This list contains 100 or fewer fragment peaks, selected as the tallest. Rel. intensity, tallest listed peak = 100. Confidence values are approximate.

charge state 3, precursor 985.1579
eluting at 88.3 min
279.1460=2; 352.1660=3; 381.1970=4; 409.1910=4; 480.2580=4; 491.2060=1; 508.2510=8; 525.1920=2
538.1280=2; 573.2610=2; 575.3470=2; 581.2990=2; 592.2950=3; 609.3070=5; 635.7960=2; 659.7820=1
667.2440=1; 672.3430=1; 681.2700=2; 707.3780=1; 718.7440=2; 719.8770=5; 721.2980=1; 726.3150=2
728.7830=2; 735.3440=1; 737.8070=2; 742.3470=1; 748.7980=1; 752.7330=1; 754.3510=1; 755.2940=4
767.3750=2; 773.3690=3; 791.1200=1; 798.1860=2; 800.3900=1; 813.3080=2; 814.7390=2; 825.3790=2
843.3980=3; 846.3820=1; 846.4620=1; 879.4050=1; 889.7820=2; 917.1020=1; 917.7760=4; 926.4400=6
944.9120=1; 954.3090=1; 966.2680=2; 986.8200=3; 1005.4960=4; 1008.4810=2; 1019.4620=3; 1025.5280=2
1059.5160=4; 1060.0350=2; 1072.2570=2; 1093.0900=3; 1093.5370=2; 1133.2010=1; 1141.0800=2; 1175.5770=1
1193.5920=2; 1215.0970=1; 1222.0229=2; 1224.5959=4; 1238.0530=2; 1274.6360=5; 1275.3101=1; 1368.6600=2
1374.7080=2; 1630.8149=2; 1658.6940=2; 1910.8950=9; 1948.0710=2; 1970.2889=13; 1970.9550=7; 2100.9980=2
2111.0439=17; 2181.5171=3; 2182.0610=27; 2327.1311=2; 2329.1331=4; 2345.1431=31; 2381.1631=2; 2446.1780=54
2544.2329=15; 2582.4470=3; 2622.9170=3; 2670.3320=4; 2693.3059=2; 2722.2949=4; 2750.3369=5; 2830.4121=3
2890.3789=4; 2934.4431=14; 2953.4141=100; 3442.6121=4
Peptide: GFGFVTYATVEEVDAAM[Oxidation]NARPHKVDGR [probable, 90%]
Calculated mass: 2952.4188 Da; Precursor error: +11.2 ppm; Observed mass: 2952.452 Da; Order taken from the database: G1-F4, E11-D14, A15-D25, G26-R27
Marked peaks: {"y13^2": 719.8770, "y17": 1910.8950, "y18^2 +V": 1005.4960, "y19 +T": 2111.0439, "y20 +A": 2182.0610, "y21 +Y": 2345.1431, "y22 +T": 2446.1780, "b4": 409.1910, "b5 +V": 508.2510, "b6 +T": 609.3070, "b8 +YA": 843.3980, "b25": 2722.2949, "y21-H2O": 2327.1311, "y22-NH3^2": 1215.0970, "b7-H2O": 754.3510, "b8-H2O": 825.3790, "b9-H2O": 926.4400, "b10-H2O": 1025.5280, "a5": 480.2580, "precursor": 2953.4141, "internal-FGF": 352.1660}

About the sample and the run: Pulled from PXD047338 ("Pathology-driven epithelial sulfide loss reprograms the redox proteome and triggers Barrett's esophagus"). The biological material was derived from Homo sapiens. enzyme=trypsin. Spectra from timsTOF Pro 2.